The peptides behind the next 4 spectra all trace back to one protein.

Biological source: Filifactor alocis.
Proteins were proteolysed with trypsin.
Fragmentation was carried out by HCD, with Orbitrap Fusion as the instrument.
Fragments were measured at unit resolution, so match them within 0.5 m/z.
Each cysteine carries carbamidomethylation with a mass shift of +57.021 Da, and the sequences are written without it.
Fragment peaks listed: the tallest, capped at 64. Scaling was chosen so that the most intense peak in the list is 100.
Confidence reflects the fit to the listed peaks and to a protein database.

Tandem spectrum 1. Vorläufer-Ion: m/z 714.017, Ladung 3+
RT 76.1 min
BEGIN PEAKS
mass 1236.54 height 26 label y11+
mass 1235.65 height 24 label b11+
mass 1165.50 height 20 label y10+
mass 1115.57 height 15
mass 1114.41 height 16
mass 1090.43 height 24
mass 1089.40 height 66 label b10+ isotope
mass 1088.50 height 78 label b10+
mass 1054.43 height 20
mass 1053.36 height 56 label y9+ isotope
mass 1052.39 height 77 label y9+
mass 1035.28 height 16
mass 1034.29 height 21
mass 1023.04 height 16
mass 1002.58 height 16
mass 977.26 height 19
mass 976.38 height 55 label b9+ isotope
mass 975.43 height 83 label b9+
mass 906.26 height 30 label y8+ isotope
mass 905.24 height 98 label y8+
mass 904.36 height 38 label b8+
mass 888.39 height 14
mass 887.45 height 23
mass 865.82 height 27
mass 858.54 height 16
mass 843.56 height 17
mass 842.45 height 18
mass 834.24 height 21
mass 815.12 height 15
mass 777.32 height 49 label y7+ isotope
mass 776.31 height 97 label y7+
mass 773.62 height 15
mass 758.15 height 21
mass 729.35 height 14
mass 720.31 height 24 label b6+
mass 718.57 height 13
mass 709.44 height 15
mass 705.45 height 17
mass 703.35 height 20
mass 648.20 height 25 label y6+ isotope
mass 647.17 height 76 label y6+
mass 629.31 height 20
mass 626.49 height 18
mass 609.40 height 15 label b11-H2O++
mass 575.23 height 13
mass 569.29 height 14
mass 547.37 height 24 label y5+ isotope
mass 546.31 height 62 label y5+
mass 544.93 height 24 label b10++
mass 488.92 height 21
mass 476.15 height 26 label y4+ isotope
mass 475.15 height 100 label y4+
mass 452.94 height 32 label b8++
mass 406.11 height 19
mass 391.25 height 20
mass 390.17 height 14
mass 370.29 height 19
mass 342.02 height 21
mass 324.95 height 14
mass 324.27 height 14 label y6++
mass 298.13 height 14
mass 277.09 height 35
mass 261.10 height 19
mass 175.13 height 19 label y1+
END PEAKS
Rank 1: KEGYNQIAAIFEETAGNER
ID confidence: 0.99
Next best: none found

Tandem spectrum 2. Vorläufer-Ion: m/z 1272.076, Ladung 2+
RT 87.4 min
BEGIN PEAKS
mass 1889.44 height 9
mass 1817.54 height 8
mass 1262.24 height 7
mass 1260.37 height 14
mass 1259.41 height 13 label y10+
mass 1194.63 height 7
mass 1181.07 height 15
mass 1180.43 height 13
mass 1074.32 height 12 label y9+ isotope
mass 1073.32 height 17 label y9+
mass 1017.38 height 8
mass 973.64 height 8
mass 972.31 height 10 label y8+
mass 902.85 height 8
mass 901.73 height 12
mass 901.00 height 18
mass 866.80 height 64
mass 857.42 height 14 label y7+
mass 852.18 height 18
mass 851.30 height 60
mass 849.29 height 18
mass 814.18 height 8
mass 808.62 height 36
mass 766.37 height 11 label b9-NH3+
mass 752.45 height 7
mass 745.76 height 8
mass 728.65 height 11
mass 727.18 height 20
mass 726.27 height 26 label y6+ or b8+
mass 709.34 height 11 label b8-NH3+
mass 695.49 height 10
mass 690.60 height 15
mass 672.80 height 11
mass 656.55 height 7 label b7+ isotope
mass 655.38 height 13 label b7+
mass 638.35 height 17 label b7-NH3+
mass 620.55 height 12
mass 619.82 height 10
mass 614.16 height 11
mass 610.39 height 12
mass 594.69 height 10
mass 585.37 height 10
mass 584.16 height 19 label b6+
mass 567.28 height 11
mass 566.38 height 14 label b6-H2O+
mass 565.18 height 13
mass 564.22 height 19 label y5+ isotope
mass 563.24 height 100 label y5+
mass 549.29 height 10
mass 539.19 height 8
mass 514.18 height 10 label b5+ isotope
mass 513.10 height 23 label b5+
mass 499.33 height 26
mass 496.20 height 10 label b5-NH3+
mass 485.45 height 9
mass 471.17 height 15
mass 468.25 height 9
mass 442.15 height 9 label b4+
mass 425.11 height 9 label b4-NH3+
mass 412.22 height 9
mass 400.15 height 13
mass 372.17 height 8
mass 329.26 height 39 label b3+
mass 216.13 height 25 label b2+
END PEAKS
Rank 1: TNLLAAAAGENEEWTDMYPTM(ox)AK
ID confidence: 0.99
Next best: none found

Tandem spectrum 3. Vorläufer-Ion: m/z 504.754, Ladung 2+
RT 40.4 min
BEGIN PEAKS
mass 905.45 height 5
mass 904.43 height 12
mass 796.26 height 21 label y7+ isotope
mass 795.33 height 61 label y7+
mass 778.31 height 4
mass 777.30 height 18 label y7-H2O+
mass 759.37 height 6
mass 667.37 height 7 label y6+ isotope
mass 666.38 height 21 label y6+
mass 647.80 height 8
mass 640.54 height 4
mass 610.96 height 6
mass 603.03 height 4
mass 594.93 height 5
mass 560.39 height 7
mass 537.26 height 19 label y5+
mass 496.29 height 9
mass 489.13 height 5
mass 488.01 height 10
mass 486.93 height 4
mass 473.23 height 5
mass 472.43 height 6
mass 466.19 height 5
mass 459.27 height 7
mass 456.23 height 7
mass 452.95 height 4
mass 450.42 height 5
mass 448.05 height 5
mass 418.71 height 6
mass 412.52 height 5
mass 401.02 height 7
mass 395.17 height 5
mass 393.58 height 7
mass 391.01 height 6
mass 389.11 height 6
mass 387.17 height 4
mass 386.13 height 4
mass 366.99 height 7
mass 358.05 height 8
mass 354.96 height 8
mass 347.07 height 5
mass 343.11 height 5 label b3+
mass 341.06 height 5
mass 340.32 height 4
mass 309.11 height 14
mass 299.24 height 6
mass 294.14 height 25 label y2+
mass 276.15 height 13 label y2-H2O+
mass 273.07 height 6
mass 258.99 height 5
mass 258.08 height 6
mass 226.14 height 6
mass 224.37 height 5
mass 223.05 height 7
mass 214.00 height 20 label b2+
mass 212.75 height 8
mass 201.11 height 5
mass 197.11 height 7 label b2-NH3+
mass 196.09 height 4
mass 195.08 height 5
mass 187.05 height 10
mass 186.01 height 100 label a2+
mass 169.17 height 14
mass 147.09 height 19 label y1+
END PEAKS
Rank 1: NVEEGSVFK
ID confidence: 0.99
Next best: none found

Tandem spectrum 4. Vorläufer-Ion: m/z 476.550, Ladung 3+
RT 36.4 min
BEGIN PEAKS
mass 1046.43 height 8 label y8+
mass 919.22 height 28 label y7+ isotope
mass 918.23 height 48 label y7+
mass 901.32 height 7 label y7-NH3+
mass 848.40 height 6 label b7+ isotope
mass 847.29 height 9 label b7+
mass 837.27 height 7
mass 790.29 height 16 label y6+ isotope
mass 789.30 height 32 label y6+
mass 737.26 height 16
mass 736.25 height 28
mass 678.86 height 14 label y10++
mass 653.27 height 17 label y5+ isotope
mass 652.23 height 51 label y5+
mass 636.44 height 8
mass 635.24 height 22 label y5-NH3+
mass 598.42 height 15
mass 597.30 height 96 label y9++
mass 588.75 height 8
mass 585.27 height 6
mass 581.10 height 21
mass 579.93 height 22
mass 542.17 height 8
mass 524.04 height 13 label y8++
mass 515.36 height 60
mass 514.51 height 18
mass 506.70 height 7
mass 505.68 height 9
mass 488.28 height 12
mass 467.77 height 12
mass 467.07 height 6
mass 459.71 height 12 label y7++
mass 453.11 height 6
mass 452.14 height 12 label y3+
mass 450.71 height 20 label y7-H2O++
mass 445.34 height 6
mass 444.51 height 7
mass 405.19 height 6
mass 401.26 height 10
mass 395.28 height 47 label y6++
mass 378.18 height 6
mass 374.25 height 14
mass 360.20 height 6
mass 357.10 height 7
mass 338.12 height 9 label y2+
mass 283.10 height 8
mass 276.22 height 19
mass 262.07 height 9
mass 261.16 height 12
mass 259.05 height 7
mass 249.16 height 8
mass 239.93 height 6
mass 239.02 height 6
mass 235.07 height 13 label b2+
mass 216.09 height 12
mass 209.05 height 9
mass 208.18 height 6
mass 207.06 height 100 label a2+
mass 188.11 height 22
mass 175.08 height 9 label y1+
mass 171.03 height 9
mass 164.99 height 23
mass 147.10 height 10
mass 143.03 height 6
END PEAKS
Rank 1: AYFQEHAENYR
ID confidence: 0.99
Next best: none found

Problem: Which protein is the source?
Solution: Rubredoxin (HMPREF0389_01209, D6GSX2).

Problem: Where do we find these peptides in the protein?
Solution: KEGYNQIAAIFEETAGNER (41-59), TNLLAAAAGENEEWTDMYPTMAK (78-100), NVEEGSVFK (134-142), AYFQEHAENYR (175-185).

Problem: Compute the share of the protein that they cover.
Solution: Sequence coverage: 62/185 residues, 34%.